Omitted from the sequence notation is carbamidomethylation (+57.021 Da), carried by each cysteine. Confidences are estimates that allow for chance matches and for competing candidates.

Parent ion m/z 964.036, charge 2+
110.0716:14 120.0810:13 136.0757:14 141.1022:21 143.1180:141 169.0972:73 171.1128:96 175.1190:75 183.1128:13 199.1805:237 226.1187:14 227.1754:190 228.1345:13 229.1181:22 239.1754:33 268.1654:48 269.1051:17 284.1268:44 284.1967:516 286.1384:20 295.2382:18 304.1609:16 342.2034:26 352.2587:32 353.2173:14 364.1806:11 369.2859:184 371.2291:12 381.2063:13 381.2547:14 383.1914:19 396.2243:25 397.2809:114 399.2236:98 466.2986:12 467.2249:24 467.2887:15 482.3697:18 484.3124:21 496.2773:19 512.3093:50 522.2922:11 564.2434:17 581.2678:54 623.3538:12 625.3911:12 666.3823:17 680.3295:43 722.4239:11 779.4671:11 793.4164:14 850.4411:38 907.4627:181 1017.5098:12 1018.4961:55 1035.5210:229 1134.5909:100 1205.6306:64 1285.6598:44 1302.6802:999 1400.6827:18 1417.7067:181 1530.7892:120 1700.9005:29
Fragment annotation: y1 175.1190, y2 304.1609, y3 467.2249, y4 581.2678, y5 680.3295, y6 793.4164, y7 850.4411, y8 907.4627, y9 1035.5210, y10 1134.5909, y11 1205.6306, y12 1302.6802, y13 1417.7067, y14 1530.7892, y16 1700.9005, b2 227.1754, b3 284.1967, b4 397.2809, b6 625.3911, y4-NH3 564.2434, y9-H2O 1017.5098, y9-NH3 1018.4961, y12-NH3 1285.6598, y13-NH3 1400.6827, a2 199.1805, a4 369.2859, PA-CO internal 141.1022, IG-CO internal 143.1180, PA internal 169.0972, IG internal 171.1128, VQ internal 228.1345, LD internal 229.1181, PAV internal 268.1654, ILD internal 342.2034, DPAV internal 383.1914, PAVQ internal 396.2243, GILD internal 399.2236, imm(Y) 136.0757
Rank 1: LIGILDPAVQGGIVNYER (99%)
PTMs: none
Formula: C87H143N23O26
Cleavages seen: 16 of 17
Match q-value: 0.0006
Neutral mass: 1926.057 Da
Order taken from the database: none

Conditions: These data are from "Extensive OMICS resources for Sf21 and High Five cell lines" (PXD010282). Species listed for the study: Spodoptera frugiperda and Trichoplusia ni. Sample details: strain: Sf21; material: cells; extract: tryptic peptides, high pH reversed-phase prefractionated; method: MaxQuant Andromeda peak list, HCD FTMS. The protease used was trypsin. Fragments with a clear isotope pattern were recalculated as singly charged ions.